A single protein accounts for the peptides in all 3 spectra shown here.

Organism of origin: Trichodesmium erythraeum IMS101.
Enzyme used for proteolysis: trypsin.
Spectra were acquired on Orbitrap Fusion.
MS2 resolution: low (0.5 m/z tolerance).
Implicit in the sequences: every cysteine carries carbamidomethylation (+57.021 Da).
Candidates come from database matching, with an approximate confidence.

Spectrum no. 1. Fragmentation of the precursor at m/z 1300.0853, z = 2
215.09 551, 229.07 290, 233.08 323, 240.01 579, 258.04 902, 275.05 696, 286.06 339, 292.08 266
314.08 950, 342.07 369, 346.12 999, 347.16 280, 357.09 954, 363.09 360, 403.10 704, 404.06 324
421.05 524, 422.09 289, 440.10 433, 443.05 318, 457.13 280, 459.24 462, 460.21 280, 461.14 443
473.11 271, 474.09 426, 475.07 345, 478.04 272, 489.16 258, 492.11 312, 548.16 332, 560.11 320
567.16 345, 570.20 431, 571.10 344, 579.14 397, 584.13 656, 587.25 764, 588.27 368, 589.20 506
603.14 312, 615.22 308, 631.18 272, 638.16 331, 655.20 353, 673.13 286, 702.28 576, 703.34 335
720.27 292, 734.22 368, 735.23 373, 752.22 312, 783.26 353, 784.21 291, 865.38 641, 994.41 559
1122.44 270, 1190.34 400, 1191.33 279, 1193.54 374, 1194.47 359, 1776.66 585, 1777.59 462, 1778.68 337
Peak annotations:
  275.05 y2
  346.12 y3
  459.24 y4
  587.25 y5
  702.28 y6
  865.38 y7
  994.41 y8
  1122.44 y9
  1193.54 y10
  1776.66 y15
  233.08 b2
  461.14 b4
  589.20 b5
  752.22 b6
  215.09 b2-H2O
  314.08 b3-H2O
  443.05 b4-H2O
  734.22 b6-H2O
  735.23 b6-NH3
  588.27 y5 isotope
  703.34 y6 isotope
  1777.59 y15 isotope
ID: MTVEQYAPEDNQAQEYDQLAQK
Confidence in the match: near certain

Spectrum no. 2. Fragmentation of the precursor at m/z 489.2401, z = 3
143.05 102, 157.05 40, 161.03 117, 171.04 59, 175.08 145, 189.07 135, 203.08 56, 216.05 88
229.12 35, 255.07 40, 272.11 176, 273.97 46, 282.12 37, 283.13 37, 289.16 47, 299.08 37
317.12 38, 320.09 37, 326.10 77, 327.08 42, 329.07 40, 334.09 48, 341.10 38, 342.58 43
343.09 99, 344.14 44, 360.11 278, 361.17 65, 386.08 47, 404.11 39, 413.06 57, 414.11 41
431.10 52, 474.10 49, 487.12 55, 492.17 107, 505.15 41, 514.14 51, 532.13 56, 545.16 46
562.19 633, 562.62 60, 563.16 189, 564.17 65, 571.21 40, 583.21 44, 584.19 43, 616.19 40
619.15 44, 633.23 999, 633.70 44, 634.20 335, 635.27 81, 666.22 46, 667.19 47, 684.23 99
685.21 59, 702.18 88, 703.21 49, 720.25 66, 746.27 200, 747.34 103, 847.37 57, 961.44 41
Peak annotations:
  175.08 y1
  289.16 y2
  360.11 y3
  562.19 y5
  633.23 y6
  317.12 y6++
  746.27 y7
  847.37 y8
  961.44 y9
  189.07 b2
  505.15 b5
  619.15 b6
  720.25 b7
  157.05 y1-H2O
  343.09 y3-NH3
  474.10 y4-NH3
  616.19 y6-NH3
  171.04 b2-H2O
  487.12 b5-H2O
  702.18 b7-H2O
  161.03 a2
  272.11 y2-NH3 or b3-H2O
  361.17 y3 isotope
  747.34 y7 isotope
ID: STTSQNTLAAMANR
Confidence in the match: near certain

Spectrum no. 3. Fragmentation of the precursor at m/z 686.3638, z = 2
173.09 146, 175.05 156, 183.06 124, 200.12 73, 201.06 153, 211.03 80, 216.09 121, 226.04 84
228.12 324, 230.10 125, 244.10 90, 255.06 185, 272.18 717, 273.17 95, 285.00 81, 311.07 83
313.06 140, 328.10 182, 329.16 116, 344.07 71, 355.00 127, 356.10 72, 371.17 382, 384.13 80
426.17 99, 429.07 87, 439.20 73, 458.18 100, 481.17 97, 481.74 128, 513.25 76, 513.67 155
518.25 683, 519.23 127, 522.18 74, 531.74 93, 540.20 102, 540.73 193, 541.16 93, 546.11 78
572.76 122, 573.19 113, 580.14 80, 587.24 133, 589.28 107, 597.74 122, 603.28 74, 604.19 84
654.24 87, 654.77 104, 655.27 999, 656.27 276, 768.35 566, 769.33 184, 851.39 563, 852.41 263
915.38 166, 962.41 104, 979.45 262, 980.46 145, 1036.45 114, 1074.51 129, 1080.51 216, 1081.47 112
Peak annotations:
  175.05 y1
  272.18 y2
  371.17 y3
  518.25 y4
  655.27 y5
  328.10 y5++
  768.35 y6
  915.38 y7
  458.18 y7++
  522.18 y8++
  572.76 y9++
  228.12 b2
  329.16 b3
  604.19 b5
  255.06 y2-NH3
  211.03 b2-NH3
  311.07 b3-H2O
  439.20 b4-H2O
  587.24 b5-NH3
  200.12 a2
  519.23 y4 isotope
  656.27 y5 isotope
  769.33 y6 isotope
ID: LNTQM(+15.99)IHFVPR
Confidence in the match: near certain

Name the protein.
Nitrogenase iron protein (nifH, O34106).

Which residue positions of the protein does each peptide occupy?
STTSQNTLAAMANR (15-28), LNTQMIHFVPR (202-212), MTVEQYAPEDNQAQEYDQLAQK (224-245).

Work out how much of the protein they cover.
The protein has 296 residues and they cover 47 of them (16%).